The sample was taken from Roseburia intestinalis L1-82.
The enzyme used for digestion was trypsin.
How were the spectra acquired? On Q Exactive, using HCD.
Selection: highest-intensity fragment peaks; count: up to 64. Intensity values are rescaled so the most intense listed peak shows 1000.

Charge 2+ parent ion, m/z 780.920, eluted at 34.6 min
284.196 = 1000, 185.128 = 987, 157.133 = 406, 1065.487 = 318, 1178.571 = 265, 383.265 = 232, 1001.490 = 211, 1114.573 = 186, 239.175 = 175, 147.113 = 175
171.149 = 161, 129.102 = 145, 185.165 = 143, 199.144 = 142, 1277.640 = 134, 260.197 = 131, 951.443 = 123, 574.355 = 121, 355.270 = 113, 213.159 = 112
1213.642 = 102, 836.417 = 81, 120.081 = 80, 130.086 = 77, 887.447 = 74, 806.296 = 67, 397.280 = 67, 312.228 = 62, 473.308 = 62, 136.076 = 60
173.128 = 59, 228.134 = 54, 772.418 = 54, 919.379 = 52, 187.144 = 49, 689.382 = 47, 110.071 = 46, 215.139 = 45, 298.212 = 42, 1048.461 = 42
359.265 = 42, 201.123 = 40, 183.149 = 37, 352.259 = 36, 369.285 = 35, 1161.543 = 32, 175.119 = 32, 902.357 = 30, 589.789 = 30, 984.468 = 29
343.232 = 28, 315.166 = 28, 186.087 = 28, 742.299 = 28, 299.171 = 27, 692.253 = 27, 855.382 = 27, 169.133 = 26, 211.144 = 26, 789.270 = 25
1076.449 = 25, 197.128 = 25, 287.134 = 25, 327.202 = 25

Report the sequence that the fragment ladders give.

The precursor has m/z 780.920 and charge 2+, which gives a neutral mass of 1559.825 Da.

With water plus a proton (19.018) as the starting point, the y ladder from the C-terminus reads:
y1 147.113: +128.095 = K
y2 260.197: +113.084 = L/I
y3 359.265: +99.068 = V
y4 473.308: +114.043 = N
y5 574.355: +101.047 = T
y6 689.382: +115.027 = D
y7 836.417: +147.035 = M(+15.99)
y8 951.443: +115.026 = D
y9 1065.487: +114.044 = N
y10 1178.571: +113.084 = L/I
y11 1277.640: +99.069 = V
Step from the final y ion to the whole peptide (MH+): 283.19 = an unresolved gap

Start at 1.007 (a proton) and follow the b series from the N-terminus:
b2 185.128: +184.121 = a gap consistent with A + L/I
b3 284.196: +99.068 = V
b4 383.265: +99.069 = V

So far the sequence reads <184.121>VVLNDM[Oxidation]DTNVLK, with masses in place of the unread parts. Each L may be isoleucine.

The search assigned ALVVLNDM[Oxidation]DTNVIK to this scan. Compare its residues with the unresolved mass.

The gap of 184.121 is AL, calculated 184.121.
The whole peptide comes to 1559.823 Da, against 1559.825 measured.

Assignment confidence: very high, 99%
Fragment ions:
147.113	y1
260.197	y2
359.265	y3
473.308	y4
574.355	y5
689.382	y6
836.417	y7
951.443	y8
1065.487	y9
1178.571	y10
589.789	y10++
1277.640	y11
185.128	b2
284.196	b3
383.265	b4
129.102	y1-H2O
130.086	y1-NH3
772.418	y7-CH4SO
887.447	y8-CH4SO
1001.490	y9-CH4SO
1048.461	y9-NH3
1114.573	y10-CH4SO
1161.543	y10-NH3
1213.642	y11-CH4SO
157.133	a2
355.270	a4
171.149	int VV-CO
185.165	int LV-CO
199.144	int VV
213.159	int LV
228.134	int LN
312.228	int LVV
315.166	int TNV
327.202	int VLN